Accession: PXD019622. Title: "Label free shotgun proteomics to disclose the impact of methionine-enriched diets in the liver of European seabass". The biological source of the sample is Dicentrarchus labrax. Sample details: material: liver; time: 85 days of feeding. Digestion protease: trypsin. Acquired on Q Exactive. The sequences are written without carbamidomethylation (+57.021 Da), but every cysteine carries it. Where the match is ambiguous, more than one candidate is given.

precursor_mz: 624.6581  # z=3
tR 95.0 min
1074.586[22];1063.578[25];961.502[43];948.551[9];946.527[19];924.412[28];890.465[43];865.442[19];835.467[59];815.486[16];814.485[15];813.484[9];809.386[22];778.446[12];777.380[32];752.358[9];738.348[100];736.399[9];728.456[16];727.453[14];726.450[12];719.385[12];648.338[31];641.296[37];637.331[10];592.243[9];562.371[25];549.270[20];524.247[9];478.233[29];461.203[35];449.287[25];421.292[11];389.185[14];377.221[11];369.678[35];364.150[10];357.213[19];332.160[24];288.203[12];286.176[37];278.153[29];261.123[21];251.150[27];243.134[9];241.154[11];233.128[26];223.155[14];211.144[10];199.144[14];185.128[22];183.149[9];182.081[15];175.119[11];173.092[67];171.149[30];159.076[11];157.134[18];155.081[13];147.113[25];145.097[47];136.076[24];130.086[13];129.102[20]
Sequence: VVIHLTDGLDAPYAEMK
Estimated probability: 0.99
Not ruled out: none found
Molecular formula: C84H134N20O26S
Calculated monoisotopic mass: 1870.9499 Da
Neutral mass: 1870.952 Da
Order not fixed by the main ion series: I3-H4, T6-D7, A14-E15
Peak identities:
- y1, 147.11
- y2, 278.15
- y4, 478.23
- y5, 641.30
- y6, 738.35
- y6^2, 369.68
- y7, 809.39
- y8, 924.41
- b2, 199.14
- b4, 449.29
- b5, 562.37
- b7, 778.45
- b8, 835.47
- b9, 948.55
- b10, 1063.58
- y1-18, 129.10
- y1-17, 130.09
- y2-17, 261.12
- y3-18, 389.19
- y4-17, 461.20
- a2, 171.15
- a4, 421.29
- internal IH-28, 223.16
- internal IH, 251.15
- internal APY, 332.16
- internal YAE, 364.15
- internal PYAEM, 592.24
- imm(Y), 136.08